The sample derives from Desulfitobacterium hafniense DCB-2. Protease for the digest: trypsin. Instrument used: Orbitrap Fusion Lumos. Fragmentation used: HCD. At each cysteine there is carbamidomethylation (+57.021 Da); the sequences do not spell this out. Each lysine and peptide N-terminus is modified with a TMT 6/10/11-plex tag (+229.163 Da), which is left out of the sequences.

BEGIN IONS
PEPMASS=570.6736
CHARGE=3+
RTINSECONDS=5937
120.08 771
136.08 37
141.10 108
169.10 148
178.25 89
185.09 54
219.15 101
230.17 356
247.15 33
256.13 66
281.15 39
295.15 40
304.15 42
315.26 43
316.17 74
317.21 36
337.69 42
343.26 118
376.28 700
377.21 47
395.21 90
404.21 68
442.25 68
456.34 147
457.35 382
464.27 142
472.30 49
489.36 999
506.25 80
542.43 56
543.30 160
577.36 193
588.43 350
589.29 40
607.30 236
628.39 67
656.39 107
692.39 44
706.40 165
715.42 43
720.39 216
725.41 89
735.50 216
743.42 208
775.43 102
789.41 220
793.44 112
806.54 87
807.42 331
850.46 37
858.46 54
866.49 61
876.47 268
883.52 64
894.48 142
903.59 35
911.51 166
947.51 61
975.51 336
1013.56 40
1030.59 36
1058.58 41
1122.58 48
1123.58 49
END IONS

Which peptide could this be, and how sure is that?
1. M[+15.9949]ETISPAFVLK 99%

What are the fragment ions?
376.28 (y1 +K), 489.36 (y2 +L), 588.43 (y3 +V), 735.50 (y4 +F), 806.54 (y5 +A), 903.59 (y6 +P), 377.21 (b1 +M[+15.9949]), 506.25 (b2 +E), 607.30 (b3 +T), 720.39 (b4 +I), 807.42 (b5 +S), 975.51 (b7 +PA), 1122.58 (b8 +F), 442.25 (b2-CH4SO), 543.30 (b3-CH4SO), 589.29 (b3-H2O), 656.39 (b4-CH4SO), 743.42 (b5-CH4SO), 789.41 (b5-H2O), 911.51 (b7-CH4SO), 1058.58 (b8-CH4SO), 692.39 (a4), 947.51 (a7), 141.10 (int(PA-CO)), 169.10 (int(PA)), 185.09 (int(SP)), 219.15 (int(FV-CO)), 247.15 (int(FV)), 256.13 (int(SPA)), 316.17 (int(PAF)), 120.08 (Imm-F), 230.17 (tag ion), 1123.58 (b8 13C)

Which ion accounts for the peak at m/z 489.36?
The ion y2 gives the peak at m/z 489.36; it corresponds to the last 2 residues (LK), charge 1+.

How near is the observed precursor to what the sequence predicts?
By calculation the m/z is 570.6686, which means an error of +8.8 ppm.

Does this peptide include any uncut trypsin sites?
The peptide contains none.